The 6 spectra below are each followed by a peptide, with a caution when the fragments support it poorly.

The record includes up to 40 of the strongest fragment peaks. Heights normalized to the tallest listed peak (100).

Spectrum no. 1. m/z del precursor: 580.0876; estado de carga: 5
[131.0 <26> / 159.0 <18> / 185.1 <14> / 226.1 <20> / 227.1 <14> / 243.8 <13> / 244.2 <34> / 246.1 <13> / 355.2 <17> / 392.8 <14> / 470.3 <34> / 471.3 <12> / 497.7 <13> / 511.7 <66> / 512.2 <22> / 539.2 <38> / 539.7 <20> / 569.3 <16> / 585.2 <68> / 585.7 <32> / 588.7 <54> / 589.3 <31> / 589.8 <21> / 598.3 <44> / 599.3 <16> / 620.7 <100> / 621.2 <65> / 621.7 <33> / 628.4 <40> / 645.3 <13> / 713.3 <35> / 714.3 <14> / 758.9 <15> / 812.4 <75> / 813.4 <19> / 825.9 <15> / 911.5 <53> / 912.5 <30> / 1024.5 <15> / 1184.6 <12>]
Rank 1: SALQNAASIAGM(ox)VLTTEC(cam)IVVDKPEPK plus a calcium ion in place of two protons (+37.947 Da), site not determined (0.40)
Precursor neutral mass: 2895.402 Da
Ions assigned:
ion	m/z
y2 +PK	244.2
y4 +PE	470.3
y5 +K	598.3
y6 +D	713.3
y7 +V	812.4
y8 +V	911.5
y9 +I	1024.5
y10 +C(cam)	1184.6
y15^3	589.3
b2 +SA	159.0
b6	585.2
y2-18	226.1
y3-18	355.2
a2	131.0
y4 13C	471.3
y5 13C	599.3
y6 13C	714.3
y7 13C	813.4
y8 13C	912.5

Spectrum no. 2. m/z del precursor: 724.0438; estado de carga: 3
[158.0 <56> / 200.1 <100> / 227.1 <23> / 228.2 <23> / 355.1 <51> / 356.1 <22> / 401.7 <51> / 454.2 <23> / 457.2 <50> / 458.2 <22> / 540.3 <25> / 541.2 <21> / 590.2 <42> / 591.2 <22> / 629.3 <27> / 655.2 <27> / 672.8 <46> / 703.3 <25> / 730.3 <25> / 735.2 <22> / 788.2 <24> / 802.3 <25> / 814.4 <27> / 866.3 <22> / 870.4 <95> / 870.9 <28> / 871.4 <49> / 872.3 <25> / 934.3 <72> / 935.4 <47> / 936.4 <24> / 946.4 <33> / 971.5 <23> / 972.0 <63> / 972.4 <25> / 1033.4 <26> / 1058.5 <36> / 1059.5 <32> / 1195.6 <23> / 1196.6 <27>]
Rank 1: NISDLSTDKHIELIEGGATR via the M+1 peak (0.85)
Modifications: none
Precursor neutral mass: 2169.110 Da (M+1 peak)
Ions assigned:
ion	m/z
y6	590.2
y7 +I	703.3
y10 +IEL	1058.5
y11 +H	1195.6
y15^2	814.4
y16^2 +L	870.4
y18^2 +SD	972.0
b2 +NI	228.2
a2	200.1
b3^2 or y1-17	158.0

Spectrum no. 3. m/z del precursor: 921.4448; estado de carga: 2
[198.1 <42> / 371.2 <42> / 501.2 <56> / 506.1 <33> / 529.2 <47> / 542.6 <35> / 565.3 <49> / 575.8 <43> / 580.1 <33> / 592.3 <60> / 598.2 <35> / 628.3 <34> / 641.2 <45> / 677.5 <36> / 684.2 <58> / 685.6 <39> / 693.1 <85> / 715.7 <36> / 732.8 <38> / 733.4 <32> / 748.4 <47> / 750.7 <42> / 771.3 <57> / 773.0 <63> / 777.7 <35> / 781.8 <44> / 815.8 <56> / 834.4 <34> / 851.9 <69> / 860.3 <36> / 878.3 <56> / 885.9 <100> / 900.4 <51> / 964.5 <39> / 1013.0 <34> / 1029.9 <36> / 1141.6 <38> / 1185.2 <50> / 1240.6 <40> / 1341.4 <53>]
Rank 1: ALTSQTSGEMSGVGM(ox)QLK via the M+1 peak (0.45); alternatively ALTSQTSGEM(ox)SGVGMQLK via the M+1 peak (0.05)
The fragments leave the site open.
Precursor neutral mass: 1840.875 Da (M+1 peak)
Ions assigned for the first candidate:
ion	m/z
y5	592.3
y7 +GV	748.4
b5	501.2

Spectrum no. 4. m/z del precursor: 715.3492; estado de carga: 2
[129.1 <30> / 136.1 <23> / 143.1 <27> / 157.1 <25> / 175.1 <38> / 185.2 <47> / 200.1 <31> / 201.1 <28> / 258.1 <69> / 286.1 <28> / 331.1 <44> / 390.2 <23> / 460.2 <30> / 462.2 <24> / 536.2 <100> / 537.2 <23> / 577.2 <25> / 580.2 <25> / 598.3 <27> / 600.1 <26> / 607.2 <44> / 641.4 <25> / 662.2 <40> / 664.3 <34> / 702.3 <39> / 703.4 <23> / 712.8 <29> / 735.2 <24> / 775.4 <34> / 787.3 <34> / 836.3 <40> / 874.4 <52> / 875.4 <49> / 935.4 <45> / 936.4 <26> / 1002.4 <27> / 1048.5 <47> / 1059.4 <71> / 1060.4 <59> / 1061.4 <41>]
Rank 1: AADLGQGDELEGVR (0.99)
Modifications: none
Precursor neutral mass: 1428.684 Da
Ions assigned:
ion	m/z
y1 +R	175.1
y3 +GV	331.1
y4 +E	460.2
y6 +EL	702.3
y8 +GD	874.4
y9 +Q	1002.4
y10 +G	1059.4
b2 +AA	143.1
b3 +D	258.1
y1-18	157.1
y6 13C	703.4
y10 13C	1060.4

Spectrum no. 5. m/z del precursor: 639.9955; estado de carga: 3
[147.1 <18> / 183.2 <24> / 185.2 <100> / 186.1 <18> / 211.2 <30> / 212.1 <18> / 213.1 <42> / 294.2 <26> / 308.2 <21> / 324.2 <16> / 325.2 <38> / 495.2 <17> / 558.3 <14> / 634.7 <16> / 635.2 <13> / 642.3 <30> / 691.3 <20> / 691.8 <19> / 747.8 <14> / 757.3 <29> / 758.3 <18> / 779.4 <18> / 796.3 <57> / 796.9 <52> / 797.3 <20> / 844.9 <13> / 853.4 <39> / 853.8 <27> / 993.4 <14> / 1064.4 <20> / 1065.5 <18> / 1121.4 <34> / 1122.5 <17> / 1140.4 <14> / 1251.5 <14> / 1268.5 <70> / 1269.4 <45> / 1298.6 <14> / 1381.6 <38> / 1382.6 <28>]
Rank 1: LVNPLLFENVDFSNFK and a sodium ion in place of a proton (+21.982 Da), position not fixed by the fragments (0.90)
Precursor neutral mass: 1916.965 Da
Ions assigned:
ion	m/z
y1 +K	147.1
y2 +F	294.2
y4 +SN	495.2
y5 +F	642.3
y6 +D	757.3
y9 +E(na)NV	1121.4
y10 +F	1268.5
y10^2	634.7
y11 +L	1381.6
y11^2	691.3
y12^2 +L	747.8
y13^2 +P	796.3
y14^2 +N	853.4
b2 +LV	213.1
y10-17	1251.5
b7-18	779.4
a2	185.2
y14-17^2 or y14-18^2	844.9
y6 13C	758.3
y9 13C	1122.5
y10 13C	1269.4
y11 13C	1382.6

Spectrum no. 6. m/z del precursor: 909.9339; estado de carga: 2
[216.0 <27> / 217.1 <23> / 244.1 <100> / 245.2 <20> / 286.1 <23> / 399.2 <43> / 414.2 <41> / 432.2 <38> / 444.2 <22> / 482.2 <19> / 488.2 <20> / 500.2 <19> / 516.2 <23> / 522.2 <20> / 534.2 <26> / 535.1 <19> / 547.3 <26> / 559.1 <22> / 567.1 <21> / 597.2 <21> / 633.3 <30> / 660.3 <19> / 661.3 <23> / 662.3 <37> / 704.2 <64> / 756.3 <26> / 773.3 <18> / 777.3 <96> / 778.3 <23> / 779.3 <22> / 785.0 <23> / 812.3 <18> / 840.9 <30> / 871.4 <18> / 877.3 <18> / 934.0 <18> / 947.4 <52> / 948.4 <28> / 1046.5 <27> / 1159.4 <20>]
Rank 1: TDSQLDLVAVN(deam)DTSDPK (0.99)
Modifications: deamidation on N11
Precursor neutral mass: 1817.853 Da
Ions assigned:
ion	m/z
y2 +PK	244.1
y5 +TSD	547.3
y6 +D	662.3
y7 +N(deam)	777.3
y9 +AV	947.4
y10 +V	1046.5
y11 +L	1159.4
b2 +TD	217.1
b4 +SQ	432.2
b6 +LD	660.3
b7 +L	773.3
b3-18	286.1
b4-18	414.2
b7-17	756.3
y7 13C	778.3
y9 13C	948.4

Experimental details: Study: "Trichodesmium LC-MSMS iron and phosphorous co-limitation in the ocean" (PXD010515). Sample from Trichodesmium erythraeum IMS101. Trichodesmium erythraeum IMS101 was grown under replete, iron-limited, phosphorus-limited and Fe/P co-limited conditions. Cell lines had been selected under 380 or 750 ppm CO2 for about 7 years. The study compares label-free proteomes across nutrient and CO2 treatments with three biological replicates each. Recorded for this sample: strain: IMS101. Protease: trypsin. The data come from Orbitrap Fusion. The fragment scans are low resolution (about ±0.5 m/z).